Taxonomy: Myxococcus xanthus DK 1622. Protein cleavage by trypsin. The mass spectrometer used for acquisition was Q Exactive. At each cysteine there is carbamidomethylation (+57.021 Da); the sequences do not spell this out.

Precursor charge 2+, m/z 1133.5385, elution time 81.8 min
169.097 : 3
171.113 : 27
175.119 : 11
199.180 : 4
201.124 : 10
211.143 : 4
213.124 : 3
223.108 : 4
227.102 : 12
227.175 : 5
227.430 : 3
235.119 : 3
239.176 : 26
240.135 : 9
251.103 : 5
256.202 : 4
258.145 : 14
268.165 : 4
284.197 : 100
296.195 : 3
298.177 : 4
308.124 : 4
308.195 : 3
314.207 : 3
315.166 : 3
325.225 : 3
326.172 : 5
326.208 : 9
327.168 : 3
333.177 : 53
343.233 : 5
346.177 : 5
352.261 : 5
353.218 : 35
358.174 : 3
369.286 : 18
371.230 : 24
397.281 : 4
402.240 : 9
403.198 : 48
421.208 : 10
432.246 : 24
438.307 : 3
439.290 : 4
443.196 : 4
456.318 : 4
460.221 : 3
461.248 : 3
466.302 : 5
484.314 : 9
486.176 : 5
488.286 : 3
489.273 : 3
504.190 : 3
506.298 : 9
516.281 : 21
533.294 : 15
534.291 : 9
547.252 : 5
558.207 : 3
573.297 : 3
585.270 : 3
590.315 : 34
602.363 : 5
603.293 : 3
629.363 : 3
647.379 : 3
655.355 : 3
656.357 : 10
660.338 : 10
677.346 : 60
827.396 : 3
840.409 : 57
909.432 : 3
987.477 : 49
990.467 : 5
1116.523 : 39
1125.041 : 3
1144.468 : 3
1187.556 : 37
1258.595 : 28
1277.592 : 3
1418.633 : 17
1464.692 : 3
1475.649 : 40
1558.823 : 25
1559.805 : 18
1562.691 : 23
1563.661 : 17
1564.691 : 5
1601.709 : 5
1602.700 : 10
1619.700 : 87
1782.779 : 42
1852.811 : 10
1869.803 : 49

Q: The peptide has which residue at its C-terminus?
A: It is lysine (K).

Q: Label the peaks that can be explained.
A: 333.177 y3; 432.246 y4; 533.294 y5; 590.315 y6; 677.346 y7; 840.409 y8; 987.477 y9; 1116.523 y10; 1187.556 y11; 1258.595 y12; 1418.633 y13; 1475.649 y14; 1562.691 y15; 1619.700 y16; 1782.779 y17; 1869.803 y18; 171.113 b2; 284.197 b3; 397.281 b4; 484.314 b5; 647.379 b6; 258.145 y2-H2O; 315.166 y3-H2O; 466.302 b5-H2O; 629.363 b6-H2O; 990.467 b10-H2O; 256.202 a3; 369.286 a4; 456.318 a5; 199.180 internal LL-CO; 201.124 internal LS; 223.108 internal SY-CO; 227.175 internal LL; 251.103 internal SY; 296.195 internal LLS-H2O; 308.124 internal SYG; 314.207 internal LLS; 371.230 internal GLLS; 421.208 internal LSYG

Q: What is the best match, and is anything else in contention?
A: IGLLSYGSGCAAEFYSGTVGEK
Assignment confidence: 99%
Competing matches: none close

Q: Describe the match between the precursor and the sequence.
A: Error 0.0 ppm vs. calculated m/z 1133.5385.

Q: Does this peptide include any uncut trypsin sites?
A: None.

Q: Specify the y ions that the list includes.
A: y3, y4, y5, y6, y7, y8, y9, y10, y11, y12, y13, y14, y15, y16, y17 and y18.